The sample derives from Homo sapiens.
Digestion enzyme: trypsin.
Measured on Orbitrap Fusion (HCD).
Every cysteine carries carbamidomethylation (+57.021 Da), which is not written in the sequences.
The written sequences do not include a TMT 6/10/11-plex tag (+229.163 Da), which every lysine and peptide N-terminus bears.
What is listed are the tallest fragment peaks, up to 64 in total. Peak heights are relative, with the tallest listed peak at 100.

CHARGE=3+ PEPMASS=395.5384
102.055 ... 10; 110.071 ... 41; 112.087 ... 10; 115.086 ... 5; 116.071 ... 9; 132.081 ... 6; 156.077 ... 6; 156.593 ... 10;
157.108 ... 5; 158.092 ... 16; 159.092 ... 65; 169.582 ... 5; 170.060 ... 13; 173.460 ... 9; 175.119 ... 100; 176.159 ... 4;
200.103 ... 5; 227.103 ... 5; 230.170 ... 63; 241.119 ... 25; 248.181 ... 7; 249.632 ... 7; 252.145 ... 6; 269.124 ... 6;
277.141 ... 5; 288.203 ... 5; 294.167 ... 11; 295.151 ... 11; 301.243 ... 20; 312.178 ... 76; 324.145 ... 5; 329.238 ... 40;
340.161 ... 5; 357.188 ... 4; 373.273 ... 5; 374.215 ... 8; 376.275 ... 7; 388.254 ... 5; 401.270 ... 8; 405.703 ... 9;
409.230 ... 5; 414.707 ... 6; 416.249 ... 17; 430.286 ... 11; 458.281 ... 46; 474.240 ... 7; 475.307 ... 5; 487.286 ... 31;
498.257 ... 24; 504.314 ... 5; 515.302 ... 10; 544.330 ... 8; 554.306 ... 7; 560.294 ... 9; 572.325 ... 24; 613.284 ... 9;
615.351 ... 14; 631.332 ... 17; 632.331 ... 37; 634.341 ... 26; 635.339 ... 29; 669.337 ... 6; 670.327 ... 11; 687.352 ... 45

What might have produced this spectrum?
VENDWHR (prob. 99%)

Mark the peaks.
Imm-E at 102.06, Imm-H at 110.07, Imm-R-NH3 at 112.09, y2²⁺ at 156.59, y1-H2O at 157.11, y1-NH3 at 158.09, Imm-W at 159.09, y1 at 175.12, tag ion at 230.17, y3-NH3²⁺ at 241.12, y3²⁺ at 249.63, y2-H2O at 294.17, y2-NH3 at 295.15, a1 at 301.24, y2 at 312.18, WH internal at 324.15, b1 at 329.24, a2 at 430.29, b2 at 458.28, y3 at 498.26, a3 at 544.33, b3 at 572.33, y4 at 613.28, b4-H2O at 669.34, b4-NH3 at 670.33, b4 at 687.35

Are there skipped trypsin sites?
None.